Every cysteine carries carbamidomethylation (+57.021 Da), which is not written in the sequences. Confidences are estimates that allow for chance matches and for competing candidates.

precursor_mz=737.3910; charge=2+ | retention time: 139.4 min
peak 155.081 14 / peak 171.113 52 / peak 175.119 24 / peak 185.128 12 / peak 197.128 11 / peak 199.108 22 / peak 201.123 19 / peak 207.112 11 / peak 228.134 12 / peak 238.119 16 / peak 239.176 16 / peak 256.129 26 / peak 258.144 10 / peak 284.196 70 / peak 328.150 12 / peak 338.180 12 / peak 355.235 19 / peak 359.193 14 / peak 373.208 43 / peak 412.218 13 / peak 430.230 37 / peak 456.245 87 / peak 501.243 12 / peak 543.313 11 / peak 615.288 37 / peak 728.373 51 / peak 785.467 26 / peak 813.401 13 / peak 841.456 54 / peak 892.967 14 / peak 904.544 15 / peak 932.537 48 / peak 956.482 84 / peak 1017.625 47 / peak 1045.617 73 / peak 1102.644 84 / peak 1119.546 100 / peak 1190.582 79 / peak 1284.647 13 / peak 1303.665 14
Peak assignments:
175.12  y1+ +R
338.18  y2+ +Y
501.24  y3+ +Y
615.29  y4+ +N
728.37  y5+ +L
841.46  y6+ +I
956.48  y7+ +D
1119.55  y8+ +Y
1190.58  y9+ +A
1303.67  y10+ +L
171.11  b2+ +GL
284.20  b3+ +L
355.24  b4+ +A
185.13  internal LA
228.13  internal LN
456.25  internal DILN
Match: GLLAYDILNYYR
Probability correct: 99%
Precursor error: +0.7 ppm
Intensity explained: 54%
Cleavages seen: 10 of 11
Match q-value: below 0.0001
From protein: Class I SAM-dependent methyltransferase (aq_622, O66873)
Observed mass: 1472.767 Da
Order taken from the database: G1-L2

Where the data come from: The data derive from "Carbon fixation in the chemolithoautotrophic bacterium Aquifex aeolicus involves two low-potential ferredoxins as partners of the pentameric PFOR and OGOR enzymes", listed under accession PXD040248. The sample was sourced from Aquifex aeolicus. Sample conditions: strain: VF5; material: cells; medium: SME mineral medium with thiosulfate under H2/CO2; time: late exponential phase; extract: total protein extract (5% SDS), S-Trap digestion. Protease used: trypsin. The instrument in this experiment was Q Exactive; ions were fragmented by HCD.